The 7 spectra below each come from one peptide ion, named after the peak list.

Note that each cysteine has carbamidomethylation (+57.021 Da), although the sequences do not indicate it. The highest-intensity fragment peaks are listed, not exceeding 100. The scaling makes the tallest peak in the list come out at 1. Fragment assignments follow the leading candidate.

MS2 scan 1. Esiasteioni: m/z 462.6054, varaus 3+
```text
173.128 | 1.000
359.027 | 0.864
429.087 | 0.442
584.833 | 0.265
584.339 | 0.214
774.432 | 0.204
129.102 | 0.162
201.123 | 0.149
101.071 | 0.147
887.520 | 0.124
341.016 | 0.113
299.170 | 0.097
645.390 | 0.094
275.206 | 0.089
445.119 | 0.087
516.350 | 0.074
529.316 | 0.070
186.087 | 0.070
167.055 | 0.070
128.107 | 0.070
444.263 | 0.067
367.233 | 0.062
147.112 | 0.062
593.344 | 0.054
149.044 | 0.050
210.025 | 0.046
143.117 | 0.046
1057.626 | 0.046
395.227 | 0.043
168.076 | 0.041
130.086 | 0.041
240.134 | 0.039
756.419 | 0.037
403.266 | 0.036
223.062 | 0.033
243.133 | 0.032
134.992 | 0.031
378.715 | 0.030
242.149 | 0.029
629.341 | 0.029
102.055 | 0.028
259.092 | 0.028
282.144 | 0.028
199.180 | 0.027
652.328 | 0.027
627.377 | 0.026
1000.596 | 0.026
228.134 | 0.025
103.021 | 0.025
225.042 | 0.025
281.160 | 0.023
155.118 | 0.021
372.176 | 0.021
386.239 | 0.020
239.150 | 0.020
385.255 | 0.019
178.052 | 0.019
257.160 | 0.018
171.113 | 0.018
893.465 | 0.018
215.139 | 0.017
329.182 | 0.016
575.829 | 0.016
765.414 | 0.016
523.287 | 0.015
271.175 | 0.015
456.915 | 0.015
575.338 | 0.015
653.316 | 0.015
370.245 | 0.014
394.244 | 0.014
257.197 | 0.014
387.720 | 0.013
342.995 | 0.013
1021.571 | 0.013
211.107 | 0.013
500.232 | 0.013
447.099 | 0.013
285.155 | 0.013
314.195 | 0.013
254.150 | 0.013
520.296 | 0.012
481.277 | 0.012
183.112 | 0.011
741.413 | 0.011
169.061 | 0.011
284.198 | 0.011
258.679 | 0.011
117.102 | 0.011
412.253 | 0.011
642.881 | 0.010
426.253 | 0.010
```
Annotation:
- Q immonium, 101.071
- E immonium, 102.055
- y1-H2O, 129.102
- y1-NH3, 130.086
- internal GL-CO, 143.117
- y1, 147.112
- internal GL, 171.113
- a2, 173.128
- b2-H2O, 183.112
- internal QG, 186.087
- b2, 201.123
- internal IE-CO, 215.139
- internal VQ, 228.134
- internal LQ, 242.149
- internal IE, 243.133
- internal QK, 257.160
- y2-H2O, 257.197
- y4²⁺, 258.679
- internal EE, 259.092
- y2, 275.206
- internal GLI, 284.198
- internal VQG, 285.155
- internal QGL, 299.170
- y5-H2O²⁺, 314.195
- b3, 329.182
- internal LQK, 370.245
- internal IEE, 372.176
- y6-H2O²⁺, 378.715
- y3-H2O, 385.255
- y3-NH3, 386.239
- y6²⁺, 387.720
- y3, 403.266
- internal QGLI, 412.253
- y7²⁺, 444.263
- b5-H2O, 481.277
- internal EELQ, 500.232
- y4, 516.350
- y9²⁺, 529.316
- y10-H2O²⁺, 584.339
- y10-NH3²⁺, 584.833
- y10²⁺, 593.344
- y5-H2O, 627.377
- y11²⁺, 642.881
- y5, 645.390
- b7, 741.413
- y6-H2O, 756.419
- y6, 774.432
- y7, 887.520
- y8, 1000.596
- y9, 1057.626
First choice: TVQGLIEELQKK (almost certain, 99%)
Formula: C61H108N16O20
Monoisotopic mass: 1384.7926 Da

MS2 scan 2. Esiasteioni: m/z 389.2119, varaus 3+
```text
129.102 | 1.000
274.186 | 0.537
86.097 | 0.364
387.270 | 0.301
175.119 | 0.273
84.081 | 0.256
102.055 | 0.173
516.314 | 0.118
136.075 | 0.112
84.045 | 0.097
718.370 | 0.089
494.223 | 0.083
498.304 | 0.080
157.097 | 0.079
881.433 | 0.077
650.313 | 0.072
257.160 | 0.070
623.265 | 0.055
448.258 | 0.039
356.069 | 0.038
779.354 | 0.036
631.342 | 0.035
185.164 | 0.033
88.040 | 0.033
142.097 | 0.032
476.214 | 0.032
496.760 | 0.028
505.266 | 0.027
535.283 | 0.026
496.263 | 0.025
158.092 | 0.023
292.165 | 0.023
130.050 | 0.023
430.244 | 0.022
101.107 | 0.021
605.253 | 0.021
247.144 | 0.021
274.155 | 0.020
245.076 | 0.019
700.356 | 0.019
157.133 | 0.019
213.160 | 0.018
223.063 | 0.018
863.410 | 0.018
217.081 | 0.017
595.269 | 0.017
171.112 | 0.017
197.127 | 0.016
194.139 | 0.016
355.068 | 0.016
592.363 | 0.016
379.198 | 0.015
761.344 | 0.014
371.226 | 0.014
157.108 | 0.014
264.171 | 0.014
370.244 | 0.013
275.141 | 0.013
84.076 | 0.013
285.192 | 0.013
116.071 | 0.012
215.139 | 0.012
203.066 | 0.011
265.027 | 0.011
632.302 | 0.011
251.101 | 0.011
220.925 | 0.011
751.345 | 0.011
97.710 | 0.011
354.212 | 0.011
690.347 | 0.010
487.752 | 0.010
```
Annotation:
- E-H2O immonium, 84.045
- K-NH3 immonium, 84.081
- L/I immonium, 86.097
- D immonium, 88.040
- K immonium, 101.107
- E immonium, 102.055
- a2, 129.102
- Y immonium, 136.075
- b2, 157.097
- y1-H2O, 157.108
- y1-NH3, 158.092
- y1, 175.119
- internal IV-CO, 185.164
- y3²⁺, 194.139
- internal SD, 203.066
- internal IV, 213.160
- internal DE-CO, 217.081
- internal DE, 245.076
- internal YS, 251.101
- y2-NH3, 257.160
- internal KY-CO, 264.171
- y2, 274.186
- b3, 285.192
- internal KY, 292.165
- y3-NH3, 370.244
- internal KYS, 379.198
- y3, 387.270
- b4-H2O, 430.244
- b4, 448.258
- internal KYSD, 494.223
- b9²⁺, 496.263
- y8-NH3²⁺, 496.760
- y4-H2O, 498.304
- y8²⁺, 505.266
- y4, 516.314
- b5, 535.283
- y5, 631.342
- b6-H2O, 632.302
- b6, 650.313
- y6-H2O, 700.356
- y6, 718.370
- b7-H2O, 761.344
- b7, 779.354
- y7, 881.433
First choice: GVKYSDEIVR (almost certain, 99%)
Formula: C51H84N14O17
Monoisotopic mass: 1164.6139 Da

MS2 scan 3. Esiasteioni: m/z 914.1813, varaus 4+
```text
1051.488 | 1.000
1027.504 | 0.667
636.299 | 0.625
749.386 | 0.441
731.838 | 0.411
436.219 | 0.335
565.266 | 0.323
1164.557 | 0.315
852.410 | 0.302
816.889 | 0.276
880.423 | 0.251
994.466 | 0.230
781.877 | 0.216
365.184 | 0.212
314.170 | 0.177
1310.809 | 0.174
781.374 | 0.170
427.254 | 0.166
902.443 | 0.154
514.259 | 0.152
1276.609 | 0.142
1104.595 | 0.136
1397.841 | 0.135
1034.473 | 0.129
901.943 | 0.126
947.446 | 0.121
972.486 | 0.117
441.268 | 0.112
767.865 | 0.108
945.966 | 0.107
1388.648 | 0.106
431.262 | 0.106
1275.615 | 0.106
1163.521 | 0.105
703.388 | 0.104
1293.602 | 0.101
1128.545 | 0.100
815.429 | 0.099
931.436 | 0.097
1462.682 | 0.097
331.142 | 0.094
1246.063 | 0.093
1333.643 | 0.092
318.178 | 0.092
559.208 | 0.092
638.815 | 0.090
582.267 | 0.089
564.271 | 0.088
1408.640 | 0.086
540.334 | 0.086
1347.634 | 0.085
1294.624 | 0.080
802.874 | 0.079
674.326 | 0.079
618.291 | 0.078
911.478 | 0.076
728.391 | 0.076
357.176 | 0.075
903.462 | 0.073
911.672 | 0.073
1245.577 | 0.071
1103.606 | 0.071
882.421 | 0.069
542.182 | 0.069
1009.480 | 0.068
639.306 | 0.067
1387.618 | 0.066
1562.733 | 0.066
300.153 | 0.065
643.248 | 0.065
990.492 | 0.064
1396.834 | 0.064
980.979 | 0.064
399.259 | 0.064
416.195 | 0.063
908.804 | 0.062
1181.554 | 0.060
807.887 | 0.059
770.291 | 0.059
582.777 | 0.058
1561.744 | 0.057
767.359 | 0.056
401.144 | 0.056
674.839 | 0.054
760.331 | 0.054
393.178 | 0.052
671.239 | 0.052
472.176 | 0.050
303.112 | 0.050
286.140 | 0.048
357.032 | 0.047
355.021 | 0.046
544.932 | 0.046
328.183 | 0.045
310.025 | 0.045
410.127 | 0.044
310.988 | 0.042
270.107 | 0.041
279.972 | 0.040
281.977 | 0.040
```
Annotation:
- internal ADV, 286.140
- internal LAD, 300.153
- internal GNM, 303.112
- internal ELA, 314.170
- internal ADVA, 357.176
- y3, 365.184
- internal IGNM, 416.195
- y4, 436.219
- b15³⁺, 544.932
- y5, 565.266
- b10²⁺, 582.267
- y6-H2O, 618.291
- y6, 636.299
- b11²⁺, 638.815
- b12²⁺, 674.326
- b6, 703.388
- b13²⁺, 731.838
- y7, 749.386
- b14²⁺, 781.374
- b14²⁺ isotope, 781.877
- b15-H2O²⁺, 807.887
- b15²⁺, 816.889
- b16²⁺, 852.410
- y8, 880.423
- b17²⁺, 901.943
- b17²⁺ isotope, 902.443
- b8, 947.446
- b19²⁺, 980.979
- y9, 994.466
- b20²⁺, 1009.480
- b9, 1034.473
- y10, 1051.488
- b10, 1163.521
- y11, 1164.557
- b24²⁺, 1245.577
- y12-H2O, 1275.615
- b11, 1276.609
- y12, 1293.602
- b12, 1347.634
- b27²⁺, 1387.618
- y13, 1408.640
- b13, 1462.682
- b14, 1561.744
First choice: KMSKEVEDSELADVAAVSAGNNDEIGNMIAEAMSK (almost certain, 99%)
Formula: C149H249N41O59S3
Monoisotopic mass: 3652.6906 Da

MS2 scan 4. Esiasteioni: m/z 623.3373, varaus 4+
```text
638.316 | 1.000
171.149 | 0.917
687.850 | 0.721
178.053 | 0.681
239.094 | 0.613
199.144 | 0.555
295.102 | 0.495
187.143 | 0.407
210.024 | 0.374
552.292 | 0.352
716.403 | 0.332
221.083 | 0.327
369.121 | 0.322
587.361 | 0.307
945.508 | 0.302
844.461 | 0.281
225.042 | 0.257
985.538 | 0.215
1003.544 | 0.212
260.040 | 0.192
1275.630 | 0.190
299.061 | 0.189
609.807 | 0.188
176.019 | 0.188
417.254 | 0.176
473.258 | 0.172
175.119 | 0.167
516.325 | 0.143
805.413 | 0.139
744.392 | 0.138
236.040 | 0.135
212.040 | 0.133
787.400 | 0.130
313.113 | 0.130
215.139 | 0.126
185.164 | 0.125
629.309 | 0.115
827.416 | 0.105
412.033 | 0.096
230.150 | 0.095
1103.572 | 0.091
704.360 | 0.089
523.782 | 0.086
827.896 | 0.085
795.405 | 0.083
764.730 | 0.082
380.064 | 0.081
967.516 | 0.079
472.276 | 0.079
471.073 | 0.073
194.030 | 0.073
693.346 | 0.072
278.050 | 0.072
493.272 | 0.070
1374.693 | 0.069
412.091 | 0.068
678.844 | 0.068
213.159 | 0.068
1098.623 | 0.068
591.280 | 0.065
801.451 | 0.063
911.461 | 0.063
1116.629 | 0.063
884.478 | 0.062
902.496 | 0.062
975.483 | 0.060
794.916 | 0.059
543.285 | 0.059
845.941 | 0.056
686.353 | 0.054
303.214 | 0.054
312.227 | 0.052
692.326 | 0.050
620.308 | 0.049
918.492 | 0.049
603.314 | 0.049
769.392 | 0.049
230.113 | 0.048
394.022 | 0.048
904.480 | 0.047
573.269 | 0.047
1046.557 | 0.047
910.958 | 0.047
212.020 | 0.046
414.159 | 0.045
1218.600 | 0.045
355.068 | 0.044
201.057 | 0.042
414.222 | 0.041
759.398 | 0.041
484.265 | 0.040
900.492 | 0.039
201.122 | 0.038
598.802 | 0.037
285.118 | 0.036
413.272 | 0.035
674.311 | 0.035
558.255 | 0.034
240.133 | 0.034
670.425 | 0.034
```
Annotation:
- a2, 171.149
- y1, 175.119
- internal VL-CO, 185.164
- internal LT-CO, 187.143
- b2, 199.144
- internal VL, 213.159
- internal LT, 215.139
- internal TQ, 230.113
- internal TK, 230.150
- y2, 303.214
- b3, 312.227
- b4, 413.272
- y7-NH3²⁺, 414.222
- y3, 417.254
- internal LTKE, 472.276
- y8²⁺, 473.258
- b9-H2O²⁺, 493.272
- y4, 516.325
- y9²⁺, 523.782
- y10-H2O²⁺, 543.285
- y10²⁺, 552.292
- y5, 587.361
- y11²⁺, 609.807
- y12-H2O²⁺, 629.309
- y12²⁺, 638.316
- y13-H2O²⁺, 678.844
- y13²⁺, 687.850
- y6, 716.403
- y14²⁺, 744.392
- y21³⁺, 764.730
- y15²⁺, 794.916
- b7, 801.451
- y7, 844.461
- b8, 902.496
- y17²⁺, 910.958
- y17²⁺ isotope, 911.461
- y8, 945.508
- y18²⁺, 975.483
- b9-H2O, 985.538
- b9, 1003.544
- y9, 1046.557
- b10-H2O, 1098.623
- y10, 1103.572
- b10, 1116.629
- y11, 1218.600
- y12, 1275.630
- y13, 1374.693
First choice: VVLTKEMTTIVGDGTTQEAVNKR (almost certain, 99%)
Formula: C105H184N30O37S
Monoisotopic mass: 2489.3159 Da

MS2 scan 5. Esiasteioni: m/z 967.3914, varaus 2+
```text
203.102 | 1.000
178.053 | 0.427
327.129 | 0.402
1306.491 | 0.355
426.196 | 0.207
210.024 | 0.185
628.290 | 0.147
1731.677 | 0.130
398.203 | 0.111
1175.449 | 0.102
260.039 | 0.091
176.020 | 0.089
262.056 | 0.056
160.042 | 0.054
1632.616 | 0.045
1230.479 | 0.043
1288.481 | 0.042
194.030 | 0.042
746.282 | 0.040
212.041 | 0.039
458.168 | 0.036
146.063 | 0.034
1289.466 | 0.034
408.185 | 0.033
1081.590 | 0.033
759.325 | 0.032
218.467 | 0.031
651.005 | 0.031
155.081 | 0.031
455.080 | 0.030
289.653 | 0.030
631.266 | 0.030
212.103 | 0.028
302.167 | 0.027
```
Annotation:
- internal PG, 155.081
- y2, 203.102
- internal PGG, 212.103
- y3, 302.167
- internal PGGD, 327.129
- internal PGGDV, 426.196
- y7, 628.290
- b5, 631.266
- b6, 746.282
- y8, 759.325
- b9, 1175.449
- b10-H2O, 1288.481
- b10-NH3, 1289.466
- b10, 1306.491
- b14, 1632.616
- b15, 1731.677
First choice: KDEEEDNWEMPGGDVPS (highly likely, 90%)
Formula: C80H116N20O34S
Monoisotopic mass: 1932.7684 Da

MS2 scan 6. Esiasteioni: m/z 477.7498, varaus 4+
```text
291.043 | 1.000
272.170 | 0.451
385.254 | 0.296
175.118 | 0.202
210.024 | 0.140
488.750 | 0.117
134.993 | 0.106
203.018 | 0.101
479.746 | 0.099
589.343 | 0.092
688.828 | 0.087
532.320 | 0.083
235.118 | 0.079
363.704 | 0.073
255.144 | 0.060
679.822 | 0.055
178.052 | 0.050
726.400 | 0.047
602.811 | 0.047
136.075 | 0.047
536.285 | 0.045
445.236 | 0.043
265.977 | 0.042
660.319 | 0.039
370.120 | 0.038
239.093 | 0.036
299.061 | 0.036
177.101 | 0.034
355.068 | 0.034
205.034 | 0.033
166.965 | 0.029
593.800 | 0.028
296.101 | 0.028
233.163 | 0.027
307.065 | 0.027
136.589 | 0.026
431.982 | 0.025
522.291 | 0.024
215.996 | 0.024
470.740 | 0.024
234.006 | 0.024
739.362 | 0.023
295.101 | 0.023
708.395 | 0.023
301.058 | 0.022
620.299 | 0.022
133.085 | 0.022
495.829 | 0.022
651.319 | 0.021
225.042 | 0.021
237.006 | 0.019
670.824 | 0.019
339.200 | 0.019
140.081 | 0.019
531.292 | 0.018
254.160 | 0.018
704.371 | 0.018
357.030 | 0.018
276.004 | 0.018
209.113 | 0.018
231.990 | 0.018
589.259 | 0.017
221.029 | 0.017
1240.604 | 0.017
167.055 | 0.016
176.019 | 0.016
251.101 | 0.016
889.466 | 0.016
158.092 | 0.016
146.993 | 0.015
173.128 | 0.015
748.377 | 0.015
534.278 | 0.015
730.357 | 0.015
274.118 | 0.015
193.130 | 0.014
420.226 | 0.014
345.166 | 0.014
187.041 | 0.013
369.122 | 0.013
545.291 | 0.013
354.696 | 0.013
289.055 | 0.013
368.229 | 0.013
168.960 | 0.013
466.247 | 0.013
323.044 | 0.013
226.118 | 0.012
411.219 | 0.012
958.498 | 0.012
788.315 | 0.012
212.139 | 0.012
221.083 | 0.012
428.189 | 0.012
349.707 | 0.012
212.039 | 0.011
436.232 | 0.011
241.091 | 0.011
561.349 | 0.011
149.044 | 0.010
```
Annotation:
- Y immonium, 136.075
- y2²⁺, 136.589
- y1-NH3, 158.092
- y1, 175.118
- y3²⁺, 193.130
- internal PQ, 226.118
- b2, 235.118
- internal YS, 251.101
- y2-H2O, 254.160
- y2-NH3, 255.144
- y2, 272.170
- internal PQL, 339.200
- b3-H2O, 345.166
- b6-H2O²⁺, 354.696
- b6²⁺, 363.704
- y3-NH3, 368.229
- y3, 385.254
- b7-H2O²⁺, 436.232
- b7²⁺, 445.236
- b8-H2O²⁺, 479.746
- b8²⁺, 488.750
- y4, 532.320
- b9-H2O²⁺, 536.285
- b9²⁺, 545.291
- a5, 561.349
- b5, 589.343
- b10-H2O²⁺, 593.800
- b10²⁺, 602.811
- b11-H2O²⁺, 651.319
- b11²⁺, 660.319
- b12-H2O²⁺, 679.822
- b12²⁺, 688.828
- y6, 704.371
- b6-H2O, 708.395
- b6, 726.400
- b7, 889.466
First choice: HPQLLHYSIDDGFLPR (almost certain, 99%)
Formula: C88H130N24O24
Monoisotopic mass: 1906.9690 Da

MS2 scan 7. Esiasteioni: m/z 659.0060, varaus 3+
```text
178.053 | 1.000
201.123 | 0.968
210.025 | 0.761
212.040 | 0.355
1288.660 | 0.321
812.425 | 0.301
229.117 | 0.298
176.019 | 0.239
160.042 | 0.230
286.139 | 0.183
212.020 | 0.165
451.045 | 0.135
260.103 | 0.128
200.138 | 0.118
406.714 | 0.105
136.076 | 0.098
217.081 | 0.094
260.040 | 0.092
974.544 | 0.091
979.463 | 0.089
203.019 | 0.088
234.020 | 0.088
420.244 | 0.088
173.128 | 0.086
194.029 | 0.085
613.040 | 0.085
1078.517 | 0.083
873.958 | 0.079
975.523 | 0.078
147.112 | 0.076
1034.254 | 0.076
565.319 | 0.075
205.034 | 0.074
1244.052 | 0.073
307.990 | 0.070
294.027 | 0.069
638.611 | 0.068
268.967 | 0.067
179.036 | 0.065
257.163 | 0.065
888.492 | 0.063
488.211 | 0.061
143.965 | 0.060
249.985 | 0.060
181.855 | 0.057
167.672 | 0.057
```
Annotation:
- y1, 147.112
- a2, 201.123
- b2, 229.117
- internal GMA, 260.103
- b3, 286.139
- y4, 420.244
- b5, 488.211
- y17²⁺, 873.958
- y9, 979.463
- y10, 1078.517
- y12, 1288.660
First choice: DLGMAAKPLVSEEVDSSVK (highly likely, 90%)
Formula: C84H143N21O31S
Monoisotopic mass: 1973.9980 Da

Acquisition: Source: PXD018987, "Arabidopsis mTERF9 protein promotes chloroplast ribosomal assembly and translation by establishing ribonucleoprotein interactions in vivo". The sample was prepared from Arabidopsis thaliana. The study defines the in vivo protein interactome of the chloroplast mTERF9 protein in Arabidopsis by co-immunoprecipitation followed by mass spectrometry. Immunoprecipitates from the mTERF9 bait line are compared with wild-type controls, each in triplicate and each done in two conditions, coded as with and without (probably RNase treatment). Digested with trypsin. Instrument | Q Exactive.